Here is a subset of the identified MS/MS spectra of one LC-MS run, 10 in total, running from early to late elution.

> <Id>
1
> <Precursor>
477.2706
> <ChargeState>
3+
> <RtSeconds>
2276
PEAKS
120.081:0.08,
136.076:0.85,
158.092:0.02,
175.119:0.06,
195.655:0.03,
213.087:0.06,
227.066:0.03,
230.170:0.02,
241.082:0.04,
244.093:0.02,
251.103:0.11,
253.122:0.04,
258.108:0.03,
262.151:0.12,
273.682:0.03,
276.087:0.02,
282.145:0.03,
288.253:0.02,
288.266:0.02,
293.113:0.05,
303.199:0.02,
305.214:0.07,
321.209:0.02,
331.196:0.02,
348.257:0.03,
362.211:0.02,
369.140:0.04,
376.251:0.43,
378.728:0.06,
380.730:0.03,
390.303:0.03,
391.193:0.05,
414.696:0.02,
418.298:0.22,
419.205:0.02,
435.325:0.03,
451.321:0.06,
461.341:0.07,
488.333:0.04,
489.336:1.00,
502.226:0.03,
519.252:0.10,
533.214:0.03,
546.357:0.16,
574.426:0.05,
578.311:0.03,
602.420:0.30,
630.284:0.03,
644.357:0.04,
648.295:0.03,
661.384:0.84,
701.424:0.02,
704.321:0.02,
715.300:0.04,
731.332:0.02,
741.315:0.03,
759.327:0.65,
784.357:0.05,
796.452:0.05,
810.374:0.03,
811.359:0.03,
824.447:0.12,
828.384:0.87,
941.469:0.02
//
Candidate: (tmtpro)-ALLPT(-h2o)EQESR (very likely, 85%) / anything else (long shot, 15%)
Chemical formula: C56[13C]7H105N15[15N]2O20
Protein's organism: Mus musculus
Order not fixed by the main ion series: none
Peak assignments: 489.336 b2; 828.384 y7; 376.251 b1; 602.420 b3; 262.151 y2; 519.252 y4; 305.214 intact tag; 461.341 a2; 175.119 y1; 213.087 internal T(-h2o)E; 574.426 a3; 391.193 y3; 348.257 a1; 502.226 y4-NH3; 630.284 y5-H2O; 810.374 y7-H2O; 811.359 y7-NH3; 648.295 y5; 258.108 internal EQ; 731.332 y6; 158.092 y1-NH3; 941.469 y8; 414.696 y7++

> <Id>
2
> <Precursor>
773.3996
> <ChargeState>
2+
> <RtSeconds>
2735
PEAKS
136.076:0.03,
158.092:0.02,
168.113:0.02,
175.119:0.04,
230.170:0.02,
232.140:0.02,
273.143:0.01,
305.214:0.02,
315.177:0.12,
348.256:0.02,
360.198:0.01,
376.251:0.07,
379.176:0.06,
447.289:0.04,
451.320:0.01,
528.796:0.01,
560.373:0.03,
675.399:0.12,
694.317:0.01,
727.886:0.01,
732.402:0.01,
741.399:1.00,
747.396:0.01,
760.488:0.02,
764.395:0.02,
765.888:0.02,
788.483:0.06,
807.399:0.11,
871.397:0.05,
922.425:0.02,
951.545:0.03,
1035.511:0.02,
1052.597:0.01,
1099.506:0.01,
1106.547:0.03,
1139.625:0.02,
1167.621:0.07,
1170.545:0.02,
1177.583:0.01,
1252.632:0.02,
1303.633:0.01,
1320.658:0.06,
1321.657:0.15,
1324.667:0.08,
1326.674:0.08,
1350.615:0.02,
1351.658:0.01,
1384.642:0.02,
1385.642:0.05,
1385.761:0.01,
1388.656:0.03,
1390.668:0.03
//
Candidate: (tmtpro)-AAIDIYTDM(ox)GR (near certain, 99%)
Chemical formula: C60[13C]7H109N15[15N]2O22S
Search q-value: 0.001
Protein's organism: Mus musculus
Specificity: one end was not made by the enzyme
Order not fixed by the main ion series: none
Peak assignments: 741.399 p-CH4SO++; 675.399 b4; 315.177 y3-CH4SO; 807.399 y7-CH4SO; 1167.621 b8; 376.251 b1; 379.176 y3; 788.483 b5; 871.397 y7; 447.289 b2; 175.119 y1; 1106.547 y10-CH4SO; 136.076 imm Y; 560.373 b3; 951.545 b6; 1139.625 a8; 764.395 p-H2O++; 760.488 a5; 1170.545 y10; 922.425 y8-CH4SO; 305.214 intact tag; 158.092 y1-NH3; 348.256 a1; 232.140 y2; 1035.511 y9-CH4SO; 1099.506 y9; 694.317 y6-CH4SO; 1052.597 b7

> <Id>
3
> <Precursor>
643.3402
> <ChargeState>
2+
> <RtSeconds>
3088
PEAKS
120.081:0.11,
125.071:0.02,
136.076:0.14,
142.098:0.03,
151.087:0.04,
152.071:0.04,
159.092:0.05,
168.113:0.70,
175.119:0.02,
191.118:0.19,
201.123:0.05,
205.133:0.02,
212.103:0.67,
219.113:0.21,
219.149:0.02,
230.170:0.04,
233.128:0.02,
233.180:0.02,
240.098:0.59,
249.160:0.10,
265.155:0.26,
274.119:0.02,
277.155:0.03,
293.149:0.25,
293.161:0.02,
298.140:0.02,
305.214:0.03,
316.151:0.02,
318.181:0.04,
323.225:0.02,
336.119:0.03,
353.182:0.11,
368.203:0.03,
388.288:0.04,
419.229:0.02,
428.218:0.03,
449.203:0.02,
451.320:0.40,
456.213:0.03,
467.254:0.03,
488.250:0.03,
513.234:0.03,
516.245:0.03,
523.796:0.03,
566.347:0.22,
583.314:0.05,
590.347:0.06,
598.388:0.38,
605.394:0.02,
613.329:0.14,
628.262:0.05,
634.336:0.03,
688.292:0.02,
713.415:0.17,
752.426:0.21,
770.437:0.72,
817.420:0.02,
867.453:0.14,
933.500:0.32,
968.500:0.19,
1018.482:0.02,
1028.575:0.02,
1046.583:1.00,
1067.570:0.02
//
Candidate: AFVTDWDK(tmtpro) (near certain, 99%)
Chemical formula: C54[13C]7H89N11[15N]2O17
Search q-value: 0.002
Protein's organism: Mus musculus
Order not fixed by the main ion series: A1-F2
Peak assignments: 451.320 y1; 566.347 y2; 752.426 y3; 219.113 b2; 191.118 a2; 968.500 y5; 867.453 y4; 120.081 imm F; 159.092 imm W; 318.181 b3; 516.245 b5-H2O; 305.214 intact tag; 634.336 p-H2O++; 298.140 internal VTD-H2O; 419.229 b4; 1067.570 y6; 316.151 internal VTD

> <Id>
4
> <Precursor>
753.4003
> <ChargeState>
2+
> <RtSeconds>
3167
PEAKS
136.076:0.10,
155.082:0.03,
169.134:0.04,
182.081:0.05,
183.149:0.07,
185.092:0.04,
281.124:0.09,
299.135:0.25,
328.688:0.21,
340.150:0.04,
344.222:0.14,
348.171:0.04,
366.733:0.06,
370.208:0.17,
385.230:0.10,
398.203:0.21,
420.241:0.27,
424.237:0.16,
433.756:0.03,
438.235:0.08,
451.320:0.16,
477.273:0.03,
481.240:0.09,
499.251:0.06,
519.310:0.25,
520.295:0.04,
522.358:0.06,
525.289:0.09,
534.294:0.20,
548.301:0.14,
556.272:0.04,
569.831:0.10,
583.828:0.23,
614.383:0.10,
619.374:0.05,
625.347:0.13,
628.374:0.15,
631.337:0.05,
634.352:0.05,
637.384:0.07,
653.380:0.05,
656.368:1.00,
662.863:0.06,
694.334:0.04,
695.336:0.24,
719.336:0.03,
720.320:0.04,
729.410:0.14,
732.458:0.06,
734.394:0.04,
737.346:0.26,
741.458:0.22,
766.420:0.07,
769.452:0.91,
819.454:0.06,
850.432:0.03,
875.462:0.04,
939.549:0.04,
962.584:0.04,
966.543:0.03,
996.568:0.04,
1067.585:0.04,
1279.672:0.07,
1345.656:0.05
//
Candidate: (tmtpro)-DVHIPSNVTGY (near certain, 99%)
Chemical formula: C61[13C]7H105N15[15N]2O21
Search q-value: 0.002
Protein's organism: Mus musculus
Specificity: one end was not made by the enzyme
Order not fixed by the main ion series: none
Peak assignments: 656.368 b3; 769.452 b4; 420.241 b1; 737.346 y7; 519.310 b2; 299.135 internal PSN; 583.828 b8++; 741.458 a4; 398.203 internal PSNV; 534.294 b7++; 628.374 a3; 625.347 b9-H2O++; 136.076 imm Y; 281.124 internal PSN-H2O; 525.289 b7-H2O++; 662.863 b10++; 499.251 internal PSNVT; 182.081 y1; 634.352 b9++; 556.272 internal PSNVTG; 185.092 internal PS; 720.320 y7-NH3; 340.150 y3; 1067.585 b7; 477.273 b6++; 850.432 y8; 719.336 y7-H2O; 433.756 b5++

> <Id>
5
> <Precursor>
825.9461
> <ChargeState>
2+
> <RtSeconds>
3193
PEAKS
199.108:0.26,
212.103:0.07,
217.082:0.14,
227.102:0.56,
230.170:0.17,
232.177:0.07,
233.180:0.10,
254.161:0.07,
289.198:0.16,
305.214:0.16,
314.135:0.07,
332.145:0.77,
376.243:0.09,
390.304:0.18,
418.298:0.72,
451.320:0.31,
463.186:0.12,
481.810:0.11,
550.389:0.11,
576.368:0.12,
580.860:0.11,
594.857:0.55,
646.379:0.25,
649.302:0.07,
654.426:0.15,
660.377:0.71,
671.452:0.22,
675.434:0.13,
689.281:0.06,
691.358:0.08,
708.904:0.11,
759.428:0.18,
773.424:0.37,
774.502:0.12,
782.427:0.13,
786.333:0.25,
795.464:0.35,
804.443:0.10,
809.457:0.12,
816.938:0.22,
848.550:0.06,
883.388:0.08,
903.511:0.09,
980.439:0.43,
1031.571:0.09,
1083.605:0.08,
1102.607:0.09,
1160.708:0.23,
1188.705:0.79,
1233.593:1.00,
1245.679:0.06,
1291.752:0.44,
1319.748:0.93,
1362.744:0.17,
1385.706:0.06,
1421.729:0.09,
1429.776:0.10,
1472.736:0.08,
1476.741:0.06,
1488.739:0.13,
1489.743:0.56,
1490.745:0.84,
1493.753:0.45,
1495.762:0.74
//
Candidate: (tmtpro)-LPRPPPPEMPES (near certain, 99%)
Chemical formula: C68[13C]7H120N16[15N]2O21S
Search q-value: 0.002
Protein's organism: Mus musculus
Specificity: one end was not made by the enzyme
Order not fixed by the main ion series: P2-R3, P7-E8
Peak assignments: 1233.593 y11; 1319.748 b9; 1188.705 b8; 332.145 y3; 418.298 b1; 660.377 b9++; 227.102 internal PE; 594.857 b8++; 1291.752 a9; 980.439 y9; 773.424 b11++; 199.108 internal PE-CO; 786.333 y7; 1160.708 a8; 816.938 p-H2O++; 671.452 b3; 390.304 a1; 305.214 intact tag; 654.426 b3-NH3; 217.082 y2-H2O; 463.186 y4; 708.904 b10++; 481.810 b6++; 883.388 y8; 254.161 internal PR; 649.302 internal PPPPEM; 314.135 y3-H2O; 689.281 y6

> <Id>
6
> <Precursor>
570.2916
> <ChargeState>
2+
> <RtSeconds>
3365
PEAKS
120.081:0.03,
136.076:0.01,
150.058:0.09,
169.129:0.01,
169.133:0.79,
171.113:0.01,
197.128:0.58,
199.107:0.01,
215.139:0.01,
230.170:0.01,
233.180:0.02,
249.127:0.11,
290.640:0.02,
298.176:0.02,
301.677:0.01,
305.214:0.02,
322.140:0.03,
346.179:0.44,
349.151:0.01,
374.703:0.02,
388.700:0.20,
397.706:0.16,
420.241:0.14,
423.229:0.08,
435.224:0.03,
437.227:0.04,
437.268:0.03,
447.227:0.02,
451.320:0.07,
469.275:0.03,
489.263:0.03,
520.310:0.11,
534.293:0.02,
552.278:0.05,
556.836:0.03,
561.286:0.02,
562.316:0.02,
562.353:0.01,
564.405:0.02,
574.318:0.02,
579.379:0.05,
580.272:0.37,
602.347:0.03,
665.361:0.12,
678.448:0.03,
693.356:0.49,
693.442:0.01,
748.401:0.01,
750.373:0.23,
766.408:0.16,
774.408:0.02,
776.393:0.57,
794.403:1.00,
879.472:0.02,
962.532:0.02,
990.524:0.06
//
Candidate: (tmtpro)-DC(cam)LTPVM (near certain, 99%)
Chemical formula: C42[13C]7H83N9[15N]2O15S2
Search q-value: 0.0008
Protein's organism: Mus musculus
Specificity: one end was not made by the enzyme
Order not fixed by the main ion series: none
Peak assignments: 794.403 b4; 169.133 internal PV-CO; 197.128 internal PV; 776.393 b4-H2O; 693.356 b3; 346.179 y3; 580.272 b2; 766.408 a4; 420.241 b1; 665.361 a3; 249.127 y2; 150.058 y1; 990.524 b6; 552.278 a2; 447.227 y4; 298.176 internal TPV; 305.214 intact tag; 962.532 a6; 561.286 p-H2O++; 215.139 internal LT; 171.113 internal TP-CO; 199.107 internal TP

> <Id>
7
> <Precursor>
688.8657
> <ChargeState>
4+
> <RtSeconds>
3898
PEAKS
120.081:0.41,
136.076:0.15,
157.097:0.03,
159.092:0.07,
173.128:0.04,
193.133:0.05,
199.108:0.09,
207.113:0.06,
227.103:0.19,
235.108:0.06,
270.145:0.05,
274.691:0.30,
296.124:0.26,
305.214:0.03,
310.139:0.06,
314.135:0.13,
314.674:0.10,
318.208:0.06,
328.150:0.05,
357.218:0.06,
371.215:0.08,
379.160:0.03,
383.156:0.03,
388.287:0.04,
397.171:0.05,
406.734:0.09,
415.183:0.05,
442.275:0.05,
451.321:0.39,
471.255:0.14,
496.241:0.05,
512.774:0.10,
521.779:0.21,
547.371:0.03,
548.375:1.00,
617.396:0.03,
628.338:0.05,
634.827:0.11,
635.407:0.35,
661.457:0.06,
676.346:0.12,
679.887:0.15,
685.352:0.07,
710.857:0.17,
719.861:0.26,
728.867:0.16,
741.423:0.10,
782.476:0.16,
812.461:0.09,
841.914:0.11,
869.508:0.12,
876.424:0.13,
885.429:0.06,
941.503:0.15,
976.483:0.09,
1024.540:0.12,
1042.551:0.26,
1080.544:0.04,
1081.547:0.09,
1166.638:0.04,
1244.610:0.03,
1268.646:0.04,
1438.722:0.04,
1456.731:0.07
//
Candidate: (tmtpro)-HEGLAETPETSPESLSFSPK(tmtpro) via the M+1 peak (near certain, 99%)
Chemical formula: C109[13C]14H193N25[15N]4O41
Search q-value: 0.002
Protein's organism: Mus musculus
Order not fixed by the main ion series: E2-G3, P8-E9, P12-E13
Peak assignments: 548.375 y2; 120.081 imm F; 451.321 y1; 635.407 y3; 274.691 y2++; 1042.551 b7; 296.124 internal SPE-H2O; 719.861 b11-H2O++; 521.779 b7++; 227.103 internal PE; 728.867 b11++; 782.476 y4; 941.503 b6; 471.255 b6++; 876.424 b14-H2O++; 314.135 internal SPE; 869.508 y5; 1024.540 b7-H2O; 676.346 b10-H2O++; 841.914 b13++; 634.827 b9++; 512.774 b7-H2O++; 314.674 b3++; 741.423 b4; 976.483 b16-H2O++; 199.108 internal TP; 812.461 b5; 406.734 b5++; 371.215 b4++; 1456.731 b11; 685.352 b10++; 207.113 internal SF-CO; 318.208 y3++; 235.108 internal SF; 885.429 b14++; 310.139 internal ETP-H2O; 442.275 b1; 328.150 internal ETP; 628.338 b3; 415.183 internal PETS; 1438.722 b11-H2O; 1268.646 b9; 617.396 y3-H2O; 305.214 intact tag

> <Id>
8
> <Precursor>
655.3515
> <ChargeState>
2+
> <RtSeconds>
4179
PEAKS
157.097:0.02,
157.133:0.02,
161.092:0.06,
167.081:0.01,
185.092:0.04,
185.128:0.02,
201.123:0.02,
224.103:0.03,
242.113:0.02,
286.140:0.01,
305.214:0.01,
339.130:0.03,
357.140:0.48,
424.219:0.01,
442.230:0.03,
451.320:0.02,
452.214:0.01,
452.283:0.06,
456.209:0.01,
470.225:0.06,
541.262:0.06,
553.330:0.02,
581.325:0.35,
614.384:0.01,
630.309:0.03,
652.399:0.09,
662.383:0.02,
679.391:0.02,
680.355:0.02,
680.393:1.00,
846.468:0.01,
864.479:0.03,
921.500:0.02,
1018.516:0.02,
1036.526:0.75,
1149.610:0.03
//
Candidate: (tmtpro)-FEVPSGDLAA (near certain, 99%)
Chemical formula: C53[13C]7H93N11[15N]2O19
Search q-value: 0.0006
Protein's organism: Mus musculus
Specificity: one end was not made by the enzyme
Order not fixed by the main ion series: P4-S5
Peak assignments: 680.393 b3; 1036.526 b7; 357.140 internal PSGD; 581.325 b2; 652.399 a3; 541.262 internal PSGDLA; 470.225 internal PSGDL; 161.092 y2; 452.283 b1; 185.092 internal PS; 864.479 b5; 1149.610 b8; 630.309 y7; 224.103 internal PSG-H2O; 185.128 internal LA; 662.383 b3-H2O; 157.097 internal PS-CO; 553.330 a2; 1018.516 b7-H2O; 921.500 b6; 242.113 internal PSG; 157.133 internal LA-CO; 305.214 intact tag; 286.140 internal GDL; 167.081 internal PS-H2O; 846.468 b5-H2O

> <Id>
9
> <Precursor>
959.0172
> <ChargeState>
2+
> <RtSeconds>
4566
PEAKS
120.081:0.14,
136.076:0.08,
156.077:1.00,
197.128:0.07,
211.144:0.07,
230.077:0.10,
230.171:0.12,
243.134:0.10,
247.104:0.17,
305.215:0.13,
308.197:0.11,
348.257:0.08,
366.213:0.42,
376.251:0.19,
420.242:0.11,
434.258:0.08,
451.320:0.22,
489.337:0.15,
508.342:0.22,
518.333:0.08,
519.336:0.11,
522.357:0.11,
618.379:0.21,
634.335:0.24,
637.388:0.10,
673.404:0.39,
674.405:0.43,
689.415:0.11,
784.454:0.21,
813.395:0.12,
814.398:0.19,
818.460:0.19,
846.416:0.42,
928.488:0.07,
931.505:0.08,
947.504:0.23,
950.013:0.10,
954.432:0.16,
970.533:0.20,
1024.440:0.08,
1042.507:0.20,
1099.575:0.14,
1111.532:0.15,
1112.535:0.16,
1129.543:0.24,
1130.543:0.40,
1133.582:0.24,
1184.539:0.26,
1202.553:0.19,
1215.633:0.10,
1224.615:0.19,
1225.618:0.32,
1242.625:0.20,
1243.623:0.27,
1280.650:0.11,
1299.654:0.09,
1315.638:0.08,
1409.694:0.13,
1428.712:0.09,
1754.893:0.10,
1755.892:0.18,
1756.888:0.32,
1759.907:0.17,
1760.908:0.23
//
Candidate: (tmtpro)-ALEAEEWFEGK(tmtpro) (near certain, 99%)
Chemical formula: C76[13C]14H135N15[15N]4O26
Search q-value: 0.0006
Protein's organism: Mus musculus
Specificity: one end was not made by the enzyme
Order not fixed by the main ion series: none
Peak assignments: 1133.582 b7; 947.504 b6; 451.320 y1; 508.342 y2; 784.454 y4; 618.379 b3; 970.533 y5; 376.251 b1; 818.460 b5; 489.337 b2; 120.081 imm F; 1099.575 y6; 1409.694 b9; 305.215 intact tag; 1280.650 b8; 689.415 b4; 637.388 y3; 950.013 p-H2O++; 1299.654 y8; 1428.712 y9; 348.257 a1

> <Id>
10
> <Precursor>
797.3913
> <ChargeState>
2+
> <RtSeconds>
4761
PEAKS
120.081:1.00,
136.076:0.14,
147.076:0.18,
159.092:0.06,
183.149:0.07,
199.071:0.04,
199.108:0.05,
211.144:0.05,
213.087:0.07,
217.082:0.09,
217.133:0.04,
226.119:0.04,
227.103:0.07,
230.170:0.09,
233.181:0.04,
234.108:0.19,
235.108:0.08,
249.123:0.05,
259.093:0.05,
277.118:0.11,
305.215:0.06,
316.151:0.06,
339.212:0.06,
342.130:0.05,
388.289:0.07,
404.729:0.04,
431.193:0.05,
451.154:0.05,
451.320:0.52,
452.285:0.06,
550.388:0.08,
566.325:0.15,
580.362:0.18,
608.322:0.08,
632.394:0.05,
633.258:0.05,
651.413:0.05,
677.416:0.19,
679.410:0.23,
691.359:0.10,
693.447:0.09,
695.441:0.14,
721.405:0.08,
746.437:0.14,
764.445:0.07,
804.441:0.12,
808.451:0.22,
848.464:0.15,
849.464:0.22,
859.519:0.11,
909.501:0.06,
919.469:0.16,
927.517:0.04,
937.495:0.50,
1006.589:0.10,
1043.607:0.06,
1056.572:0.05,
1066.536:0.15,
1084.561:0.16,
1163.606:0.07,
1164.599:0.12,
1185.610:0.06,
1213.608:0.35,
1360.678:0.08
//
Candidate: (tmtpro)-FNIEEFEFSQ (near certain, 99%)
Chemical formula: C68[13C]7H105N13[15N]2O23
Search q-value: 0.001
Protein's organism: Mus musculus
Specificity: one end was not made by the enzyme
Order not fixed by the main ion series: none
Peak assignments: 120.081 imm F; 937.495 b5; 1213.608 b7; 679.410 b3; 808.451 b4; 234.108 y2; 147.076 y1; 1084.561 b6; 566.325 b2; 277.118 internal EF; 217.082 y2-NH3; 235.108 internal FS; 1360.678 b8; 1185.610 a7; 305.215 intact tag; 452.285 b1; 909.501 a5; 651.413 a3; 259.093 internal EE; 249.123 internal EF-CO; 1056.572 a6

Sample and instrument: Material from Mus musculus was analysed. Recorded for this sample: extract: streptavidin-enriched biotinylated proteins; fraction: fraction 4. Proteolysis: trypsin. The fragmentation method was HCD.